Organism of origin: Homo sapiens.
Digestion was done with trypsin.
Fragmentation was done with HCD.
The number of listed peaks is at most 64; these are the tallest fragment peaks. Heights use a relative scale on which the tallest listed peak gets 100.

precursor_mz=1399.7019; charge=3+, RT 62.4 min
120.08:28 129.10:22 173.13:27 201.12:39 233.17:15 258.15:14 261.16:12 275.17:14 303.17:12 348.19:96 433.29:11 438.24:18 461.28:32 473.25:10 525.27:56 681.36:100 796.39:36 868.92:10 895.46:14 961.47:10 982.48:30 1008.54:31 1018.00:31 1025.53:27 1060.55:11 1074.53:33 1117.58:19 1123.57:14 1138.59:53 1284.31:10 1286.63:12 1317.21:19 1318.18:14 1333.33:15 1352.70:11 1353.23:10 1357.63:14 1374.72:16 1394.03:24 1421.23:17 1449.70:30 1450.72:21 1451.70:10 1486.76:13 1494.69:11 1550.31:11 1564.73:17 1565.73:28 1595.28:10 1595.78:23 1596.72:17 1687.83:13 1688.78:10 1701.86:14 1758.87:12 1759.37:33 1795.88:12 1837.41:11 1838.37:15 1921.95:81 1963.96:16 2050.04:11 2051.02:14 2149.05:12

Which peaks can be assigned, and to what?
[(275.17, "y2"), (438.24, "y3"), (525.27, "y4"), (681.36, "y6"), (796.39, "y7"), (895.46, "y8"), (1008.54, "y9"), (1123.57, "y10"), (1286.63, "y11"), (1449.70, "y12"), (1564.73, "y13"), (1921.95, "y16"), (961.47, "y16++"), (2050.04, "y17"), (1025.53, "y17++"), (1117.58, "y19++"), (1550.31, "y27++"), (201.12, "b2"), (348.19, "b3"), (461.28, "b4"), (1357.63, "b11"), (1494.69, "b12"), (1565.73, "b13"), (1963.96, "b17"), (982.48, "b17++"), (1018.00, "b18++"), (1074.53, "b19++"), (1138.59, "b20++"), (1374.72, "b24++"), (1595.28, "b27++"), (1758.87, "b30++"), (129.10, "y1-H2O"), (258.15, "y2-NH3"), (173.13, "a2"), (433.29, "a4"), (1394.03, "parent-NH3+++"), (233.17, "internal IF-CO"), (261.16, "internal IF"), (473.25, "internal PFLD"), (120.08, "immonium F"), (1595.78, "b27++ isotope"), (1759.37, "b30++ isotope")]

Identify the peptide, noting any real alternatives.
SIFIFDEMDKMHAGLIDAIKPFLDYYDLVDGVSYQK (99%)

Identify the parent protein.
Torsin-1A (TOR1A, O14656), residues 165 to 200.